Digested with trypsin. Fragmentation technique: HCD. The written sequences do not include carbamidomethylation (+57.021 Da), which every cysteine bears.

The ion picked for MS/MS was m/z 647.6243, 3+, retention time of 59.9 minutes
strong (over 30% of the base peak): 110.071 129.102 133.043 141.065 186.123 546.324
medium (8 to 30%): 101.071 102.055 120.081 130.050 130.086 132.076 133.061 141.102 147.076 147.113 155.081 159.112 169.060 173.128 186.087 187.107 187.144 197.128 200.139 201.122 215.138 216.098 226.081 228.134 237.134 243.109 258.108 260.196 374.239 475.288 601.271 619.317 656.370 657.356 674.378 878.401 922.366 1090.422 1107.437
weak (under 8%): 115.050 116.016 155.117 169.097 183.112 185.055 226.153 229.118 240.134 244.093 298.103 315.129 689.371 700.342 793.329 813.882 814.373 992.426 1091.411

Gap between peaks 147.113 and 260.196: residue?
The gap amounts to 113.083; the matching residue is leucine or isoleucine (L/I) at residue mass 113.084.

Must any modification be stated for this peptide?
No.

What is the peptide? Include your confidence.
ANEFRVCDDCQATNIK, probability 99%

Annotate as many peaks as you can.
imm Q (101.071), imm E (102.055), imm F (120.081), y1-H2O (129.102), y1-NH3 (130.086), imm C(cam) (133.043), y1 (147.113), b2-NH3 (169.060), b2 (186.087), y2 (260.196), b3-NH3 (298.103), b3 (315.129), y3 (374.239), y4 (475.288), y5 (546.324), b5-NH3 (601.271), y6-H2O (656.370), y6-NH3 (657.356), y6 (674.378), b6-NH3 (700.342), y13²⁺ (813.882), y14²⁺ (878.401), b8 (992.426), b9-NH3 (1090.422), b9 (1107.437)